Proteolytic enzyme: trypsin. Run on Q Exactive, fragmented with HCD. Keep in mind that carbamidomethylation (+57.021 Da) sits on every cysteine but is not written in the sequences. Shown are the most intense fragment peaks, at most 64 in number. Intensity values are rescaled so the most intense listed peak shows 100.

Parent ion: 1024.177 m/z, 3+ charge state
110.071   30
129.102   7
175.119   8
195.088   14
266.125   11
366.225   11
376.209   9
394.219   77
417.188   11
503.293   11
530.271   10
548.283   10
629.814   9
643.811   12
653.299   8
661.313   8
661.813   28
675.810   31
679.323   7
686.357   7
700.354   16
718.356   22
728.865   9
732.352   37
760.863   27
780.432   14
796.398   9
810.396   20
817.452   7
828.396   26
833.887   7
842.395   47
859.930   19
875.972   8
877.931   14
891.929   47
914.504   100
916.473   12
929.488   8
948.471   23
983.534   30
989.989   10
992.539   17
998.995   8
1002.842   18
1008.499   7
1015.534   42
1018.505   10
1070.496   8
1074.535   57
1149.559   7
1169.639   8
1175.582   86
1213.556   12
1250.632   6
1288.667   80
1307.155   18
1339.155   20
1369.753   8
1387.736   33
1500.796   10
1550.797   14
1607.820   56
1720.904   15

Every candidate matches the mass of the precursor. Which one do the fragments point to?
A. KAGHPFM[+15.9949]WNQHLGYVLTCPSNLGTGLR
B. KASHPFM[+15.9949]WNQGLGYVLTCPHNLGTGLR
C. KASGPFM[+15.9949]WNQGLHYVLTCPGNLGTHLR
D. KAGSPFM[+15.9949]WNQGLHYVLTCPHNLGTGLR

(A)

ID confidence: 99%
Peaks accounted for:
914.504,y9
1175.582,y11
1288.667,y12
394.219,b4
1074.535,y10
1607.820,y15
891.929,b15++
842.395,b14++
732.352,b12++
1387.736,y13
675.810,b11++
110.071,imm. H
760.863,b13++
948.471,b16++
1339.155,y23++
1002.842,p-CH4SO+++
1307.155,y23-CH4SO++
1720.904,y16
1550.797,y14
195.088,internal-GH
1213.556,b10
503.293,y5
366.225,a4
266.125,internal-QH
1018.505,p-NH3+++
989.989,b17-H2O++
376.209,b4-H2O
175.119,y1
929.488,y17++
1070.496,b18-NH3++
998.995,b17++
1149.559,b10-CH4SO
833.887,b14-NH3++
817.452,y8